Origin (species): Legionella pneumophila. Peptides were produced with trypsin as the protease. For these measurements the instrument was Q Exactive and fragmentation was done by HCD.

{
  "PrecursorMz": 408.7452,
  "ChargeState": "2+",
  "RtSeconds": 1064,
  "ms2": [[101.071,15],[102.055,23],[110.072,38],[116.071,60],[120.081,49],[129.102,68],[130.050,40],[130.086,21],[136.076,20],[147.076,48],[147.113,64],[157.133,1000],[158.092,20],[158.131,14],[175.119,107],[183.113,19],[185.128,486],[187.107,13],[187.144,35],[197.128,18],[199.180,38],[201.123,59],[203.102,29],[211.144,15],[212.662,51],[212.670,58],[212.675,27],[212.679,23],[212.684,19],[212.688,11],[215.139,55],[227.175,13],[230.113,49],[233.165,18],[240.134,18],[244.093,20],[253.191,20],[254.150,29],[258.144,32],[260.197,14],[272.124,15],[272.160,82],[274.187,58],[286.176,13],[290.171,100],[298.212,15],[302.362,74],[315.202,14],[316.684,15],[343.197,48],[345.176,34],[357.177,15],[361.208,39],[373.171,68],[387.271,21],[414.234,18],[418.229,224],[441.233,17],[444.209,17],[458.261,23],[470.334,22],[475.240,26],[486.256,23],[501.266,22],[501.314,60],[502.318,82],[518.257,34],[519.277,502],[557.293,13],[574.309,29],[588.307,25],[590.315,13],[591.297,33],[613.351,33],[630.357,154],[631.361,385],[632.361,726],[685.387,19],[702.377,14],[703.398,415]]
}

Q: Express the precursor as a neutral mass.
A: Evaluating 2 × (m/z − 1.00728) gives 815.476 Da.

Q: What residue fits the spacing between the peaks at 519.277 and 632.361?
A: The gap comes to 113.084. The residue that fits is leucine or isoleucine (L/I), residue mass 113.084.

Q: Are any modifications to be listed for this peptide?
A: Yes. To be listed: methylation on E7.

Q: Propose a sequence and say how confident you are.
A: LAITGAE[Methyl]K [fairly confident]

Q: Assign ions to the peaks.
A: {"157.133": "a_2", "632.361": "y_6", "519.277": "y_5", "185.128": "b_2", "703.398": "y_7", "418.229": "y_4", "290.171": "y_2", "272.160": "y_2-H2O", "129.102": "y_1-H2O", "373.171": "internal TGAE[Methyl]", "147.113": "y_1", "215.139": "internal IT", "230.113": "internal TGA", "343.197": "y_3-H2O", "361.208": "y_3", "187.144": "internal IT-CO", "501.266": "y_5-H2O", "130.086": "y_1-NH3", "685.387": "y_7-H2O", "197.128": "internal IT-H2O", "298.212": "b_3", "316.684": "y_6++", "272.124": "internal GAE[Methyl]", "286.176": "internal AIT"}

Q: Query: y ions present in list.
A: y1, y2, y3, y4, y5, y6 and y7.

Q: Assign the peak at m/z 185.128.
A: m/z 185.128 = b_2; the first 2 residues (LA), charge 1+.

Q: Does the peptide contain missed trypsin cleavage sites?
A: Missed sites: 0.